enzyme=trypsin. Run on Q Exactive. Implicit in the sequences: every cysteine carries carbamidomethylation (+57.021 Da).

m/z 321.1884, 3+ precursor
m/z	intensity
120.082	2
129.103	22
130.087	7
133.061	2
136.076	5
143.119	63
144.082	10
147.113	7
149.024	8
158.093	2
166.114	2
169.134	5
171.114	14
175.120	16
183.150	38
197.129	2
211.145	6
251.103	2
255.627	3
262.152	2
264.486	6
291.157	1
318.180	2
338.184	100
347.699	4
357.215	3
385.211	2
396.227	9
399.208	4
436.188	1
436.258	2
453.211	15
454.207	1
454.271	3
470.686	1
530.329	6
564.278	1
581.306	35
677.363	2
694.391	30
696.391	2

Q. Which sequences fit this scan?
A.
1) AVPLKDYR | confident

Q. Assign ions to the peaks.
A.
338.184	y2
143.119	a2
183.150	int PL-CO
581.306	y4
694.391	y5
175.120	y1
453.211	y3
171.114	b2
396.227	y6 2+
211.145	int PL
264.486	y6 3+
136.076	imm. Y
169.134	int VP-CO
347.699	y5 2+
357.215	int LKD
454.271	int PLKD
197.129	int VP
158.093	y1-NH3
677.363	y5-NH3
564.278	y4-NH3
291.157	y4 2+
436.188	y3-NH3